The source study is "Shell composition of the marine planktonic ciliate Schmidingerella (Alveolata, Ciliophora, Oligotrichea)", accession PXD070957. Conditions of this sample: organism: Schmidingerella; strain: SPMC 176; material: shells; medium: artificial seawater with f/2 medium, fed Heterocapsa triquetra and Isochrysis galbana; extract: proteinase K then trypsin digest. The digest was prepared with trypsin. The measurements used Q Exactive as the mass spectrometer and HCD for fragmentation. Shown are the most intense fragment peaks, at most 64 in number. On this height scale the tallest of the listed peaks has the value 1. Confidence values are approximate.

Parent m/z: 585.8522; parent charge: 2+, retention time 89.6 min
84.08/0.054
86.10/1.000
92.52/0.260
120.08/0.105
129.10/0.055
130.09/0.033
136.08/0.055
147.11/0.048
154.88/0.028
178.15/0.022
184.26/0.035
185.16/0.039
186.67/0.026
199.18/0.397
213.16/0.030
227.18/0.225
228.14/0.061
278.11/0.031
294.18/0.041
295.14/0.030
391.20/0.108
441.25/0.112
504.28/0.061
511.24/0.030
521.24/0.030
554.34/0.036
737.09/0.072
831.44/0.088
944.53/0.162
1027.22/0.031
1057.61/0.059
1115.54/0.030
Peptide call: ILLNYIFFK 0.99
Elemental formula: C61H91N11O12 | Precursor error: +4.2 ppm | Precursor neutral mass: 1169.690 Da | Termini: one end was not made by the enzyme | Order taken from the database: N4-Y5
Matched peaks:
84.08/0.054 (imm K-NH3)
86.10/1.000 (imm L/I)
92.52/0.260 (unknown)
120.08/0.105 (imm F)
129.10/0.055 (y1-H2O)
130.09/0.033 (y1-NH3)
136.08/0.055 (imm Y)
147.11/0.048 (y1)
154.88/0.028 (unknown)
178.15/0.022 (unknown)
184.26/0.035 (unknown)
185.16/0.039 (unknown)
186.67/0.026 (unknown)
199.18/0.397 (a2)
213.16/0.030 (unknown)
227.18/0.225 (b2)
228.14/0.061 (int LN)
278.11/0.031 (int NY)
294.18/0.041 (y2)
295.14/0.030 (int FF)
391.20/0.108 (int LNY)
441.25/0.112 (y3)
504.28/0.061 (int LLNY)
511.24/0.030 (unknown)
521.24/0.030 (unknown)
554.34/0.036 (y4)
737.09/0.072 (unknown)
831.44/0.088 (y6)
944.53/0.162 (y7)
1027.22/0.031 (unknown)
1057.61/0.059 (y8)
1115.54/0.030 (unknown)